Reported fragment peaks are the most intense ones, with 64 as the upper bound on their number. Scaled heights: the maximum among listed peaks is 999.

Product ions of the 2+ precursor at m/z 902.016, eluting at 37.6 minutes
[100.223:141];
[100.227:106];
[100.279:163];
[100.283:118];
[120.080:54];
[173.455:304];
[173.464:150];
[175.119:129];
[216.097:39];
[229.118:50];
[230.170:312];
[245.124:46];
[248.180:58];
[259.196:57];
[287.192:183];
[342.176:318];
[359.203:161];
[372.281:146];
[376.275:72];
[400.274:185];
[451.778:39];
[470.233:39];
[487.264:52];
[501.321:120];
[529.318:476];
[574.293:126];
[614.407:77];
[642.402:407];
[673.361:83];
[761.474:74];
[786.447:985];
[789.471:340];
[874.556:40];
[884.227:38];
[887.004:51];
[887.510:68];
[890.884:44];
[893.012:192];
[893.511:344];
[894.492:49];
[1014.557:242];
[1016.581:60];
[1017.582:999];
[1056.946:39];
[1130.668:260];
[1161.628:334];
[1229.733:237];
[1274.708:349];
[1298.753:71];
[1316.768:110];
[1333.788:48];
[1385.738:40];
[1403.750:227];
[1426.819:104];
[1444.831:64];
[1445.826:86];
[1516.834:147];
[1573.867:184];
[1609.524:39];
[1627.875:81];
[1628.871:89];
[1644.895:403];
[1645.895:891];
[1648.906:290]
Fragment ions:
175.119: y1 +R
359.203: y3 +PS
487.264: y4 +Q
574.293: y5 +S
673.361: y6 +V
786.447: y7 +L
1014.557: y9 +LD
1161.628: y10 +F
1274.708: y11 +L
1403.750: y12 +E
1516.834: y13 +L
287.192: b1 +[+229.1629]-G
400.274: b2 +L
529.318: b3 +E
642.402: b4 +L
789.471: b5 +F
1017.582: b7 +LD
1130.668: b8 +L
1229.733: b9 +V
1316.768: b10 +S
1444.831: b11 +Q
245.124: y2-NH3
342.176: y3-NH3
470.233: y4-NH3
1385.738: y12-H2O
1298.753: b10-H2O
1426.819: b11-H2O
259.196: a1
372.281: a2
501.321: a3
614.407: a4
761.474: a5
893.012: prec-H2O²⁺
216.097: internal SQ
229.118: internal LD
120.080: F immonium
230.170: cleaved tag
893.511: prec-H2O²⁺+i
1445.826: b11+i
Possible sequences:
1) [+229.1629]-GLELFLDLVSQPSR, probability 99%
PTMs: a TMT 6/10/11-plex tag on the N-terminus
Intensity explained: 70%
Bond coverage: 11 of 13
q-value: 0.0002
Observed mass: 1802.017 Da
Residues whose order the peaks leave open: L6-D7, P12-S13

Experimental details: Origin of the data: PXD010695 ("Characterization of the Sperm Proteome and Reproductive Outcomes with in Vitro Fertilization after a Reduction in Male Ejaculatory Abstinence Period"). The sample was prepared from Homo sapiens. Recorded for this sample: material: sperm from semen; clinical group: normal. Proteins were subjected to digestion with trypsin. Tandem mass spectra were obtained on Orbitrap Fusion by means of HCD fragmentation.